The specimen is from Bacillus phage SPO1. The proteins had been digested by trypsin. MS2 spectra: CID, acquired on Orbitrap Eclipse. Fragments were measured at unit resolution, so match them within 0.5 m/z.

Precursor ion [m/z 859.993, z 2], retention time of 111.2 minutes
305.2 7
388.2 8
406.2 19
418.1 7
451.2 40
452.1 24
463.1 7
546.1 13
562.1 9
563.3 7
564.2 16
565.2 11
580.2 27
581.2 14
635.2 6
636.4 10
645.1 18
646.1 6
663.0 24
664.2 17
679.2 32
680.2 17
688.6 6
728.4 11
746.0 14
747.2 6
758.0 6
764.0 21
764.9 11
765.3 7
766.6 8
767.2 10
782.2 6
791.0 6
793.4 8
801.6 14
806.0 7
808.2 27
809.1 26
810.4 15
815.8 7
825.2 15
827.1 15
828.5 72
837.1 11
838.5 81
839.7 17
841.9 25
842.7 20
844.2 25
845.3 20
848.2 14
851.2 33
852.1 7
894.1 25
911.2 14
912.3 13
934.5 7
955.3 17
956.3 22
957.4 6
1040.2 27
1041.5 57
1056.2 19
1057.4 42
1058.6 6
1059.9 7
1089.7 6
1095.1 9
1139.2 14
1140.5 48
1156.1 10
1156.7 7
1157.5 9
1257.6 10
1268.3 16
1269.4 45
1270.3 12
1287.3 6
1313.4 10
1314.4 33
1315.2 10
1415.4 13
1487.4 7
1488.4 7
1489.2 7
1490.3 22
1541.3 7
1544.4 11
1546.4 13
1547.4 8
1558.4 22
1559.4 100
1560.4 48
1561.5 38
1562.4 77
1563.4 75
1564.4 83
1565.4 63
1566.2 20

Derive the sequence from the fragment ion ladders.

Precursor: m/z 859.993; charge: 2+; neutral mass: 1717.971 Da.

y series, C-terminal residue first, counted from water plus a proton (19.018):
y1 451.2: +432.2 = K(+304.21)
y2 580.2: +129.0 = E
y3 679.2: +99.0 = V
y4 808.2: +129.0 = E
y5 955.3: +147.1 = F
y6 1056.2: +100.9 = T
y? 1313.4: +257.2 = a gap that may be A + W, or E + Q, or R + T (this step gives no order)
Between the last y ion and the whole peptide (MH+): 405.6 = T with the terminal +304.21

The b ladder begins at 1.007 (a proton) and is read from the N-terminus:
b1 406.2: +405.2 = T with the terminal +304.21
b2 463.1: +56.9 = G
b3 564.2: +101.1 = T
b4 663.0: +98.8 = V
b5 764.0: +101.0 = T
b6 911.2: +147.2 = F
b7 1040.2: +129.0 = E
b9 1268.3: +228.1 = a gap that may be D + L/I, or E + V, or M + P, or N + N (this step gives no order)
Whole peptide (MH+, less water) minus the last b ion: 432.7 = K(+304.21)

The peptide [+304.2071]-TGTVTFEVEK[+304.2071] is the match, with a theoretical mass of 1717.975 Da.

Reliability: secure
Identified fragments: {"451.2": "y1", "580.2": "y2", "679.2": "y3", "808.2": "y4", "955.3": "y5", "1056.2": "y6", "1313.4": "y9", "406.2": "b1", "463.1": "b2", "564.2": "b3", "663.0": "b4", "764.0": "b5", "911.2": "b6", "1040.2": "b7", "1268.3": "b9", "562.1": "y2-H2O", "546.1": "b3-H2O", "645.1": "b4-H2O", "635.2": "a4", "851.2": "p-H2O(2+)", "646.1": "b4-H2O isotope", "680.2": "y3 isotope", "764.9": "b5 isotope"}